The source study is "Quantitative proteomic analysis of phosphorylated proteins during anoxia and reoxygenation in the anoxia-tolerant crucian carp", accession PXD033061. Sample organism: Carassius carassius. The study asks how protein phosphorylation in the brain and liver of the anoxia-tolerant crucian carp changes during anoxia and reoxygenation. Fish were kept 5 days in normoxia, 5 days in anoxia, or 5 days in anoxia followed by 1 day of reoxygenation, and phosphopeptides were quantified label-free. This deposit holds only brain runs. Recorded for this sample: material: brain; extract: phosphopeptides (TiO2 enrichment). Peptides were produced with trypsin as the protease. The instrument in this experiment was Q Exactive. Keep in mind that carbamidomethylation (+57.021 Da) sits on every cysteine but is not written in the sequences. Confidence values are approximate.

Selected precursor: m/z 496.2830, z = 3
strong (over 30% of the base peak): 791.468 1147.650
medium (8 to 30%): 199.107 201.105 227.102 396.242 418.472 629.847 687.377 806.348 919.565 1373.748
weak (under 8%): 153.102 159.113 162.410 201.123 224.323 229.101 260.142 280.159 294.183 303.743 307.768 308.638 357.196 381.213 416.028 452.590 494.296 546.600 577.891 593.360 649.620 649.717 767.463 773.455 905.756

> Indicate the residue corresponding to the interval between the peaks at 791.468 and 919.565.
The observed gap, 128.097, agrees with the residue mass of lysine (K), 128.095.

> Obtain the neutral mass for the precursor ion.
Take the m/z, subtract 1.00728, multiply what remains by 3, and you get 1485.827 Da.

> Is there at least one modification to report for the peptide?
Modifications to report: none.

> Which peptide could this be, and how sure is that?
IPEPMKPTVLSFK
Assignment confidence: high, 99%

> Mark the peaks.
1147.650 y(10); 791.468 y(7); 1373.748 y(12); 227.102 internal PE; 199.107 internal PT; 919.565 y(8); 396.242 y(7)^2+; 629.847 y(11)-18^2+; 687.377 y(12)^2+; 201.105 internal PM-28; 773.455 y(7)-18; 229.101 internal PM; 381.213 y(3); 294.183 y(2); 357.196 internal PMK; 593.360 y(5); 201.123 internal TV; 494.296 y(4); 260.142 internal MK

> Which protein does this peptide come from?
Rab-like protein 6 isoform X1 (LOC113049413, A0A6P6K5G0, Carassius auratus), residues 662 to 674; number of other genes with the same peptide: 2.